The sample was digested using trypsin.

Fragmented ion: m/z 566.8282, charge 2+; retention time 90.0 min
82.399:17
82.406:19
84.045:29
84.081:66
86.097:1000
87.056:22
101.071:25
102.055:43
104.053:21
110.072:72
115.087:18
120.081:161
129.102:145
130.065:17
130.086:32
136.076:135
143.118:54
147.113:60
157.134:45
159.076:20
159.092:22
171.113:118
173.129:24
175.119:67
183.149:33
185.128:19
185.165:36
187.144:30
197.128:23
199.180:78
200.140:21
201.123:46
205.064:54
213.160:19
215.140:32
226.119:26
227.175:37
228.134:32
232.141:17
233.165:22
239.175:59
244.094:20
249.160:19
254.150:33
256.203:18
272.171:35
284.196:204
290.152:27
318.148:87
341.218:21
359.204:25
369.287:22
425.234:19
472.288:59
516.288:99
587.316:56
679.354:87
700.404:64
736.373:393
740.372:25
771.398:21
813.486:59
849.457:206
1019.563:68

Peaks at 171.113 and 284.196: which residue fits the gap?
With a residue mass of 113.084, leucine or isoleucine (L/I) matches the gap of 113.083.

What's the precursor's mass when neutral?
Multiplying (m/z − 1.00728) by 2 gives a neutral mass of 1131.642 Da.

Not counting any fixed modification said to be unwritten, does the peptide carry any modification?
Nope.

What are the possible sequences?
  IGILGYGNLGR [very strong, 99%]

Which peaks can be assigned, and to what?
  175.119 y1
  232.141 y2
  516.288 y5
  679.354 y6
  736.373 y7
  849.457 y8
  425.234 y8++
  1019.563 y10
  171.113 b2
  284.196 b3
  771.398 b8-NH3
  143.118 a2
  256.203 a3
  199.180 IL-CO internal
  200.140 NL-CO internal
  227.175 IL internal
  228.134 NL internal
  341.218 GILG internal
  86.097 Imm-L/I
  87.056 Imm-N
  136.076 Imm-Y
Likely also present: M[+15.9949]GLILDLSPR (2+, m/z 565.82): b2 205.064, y2 272.171, b3 318.148, y3 359.204, y4 472.288, y5 587.316, y7 813.486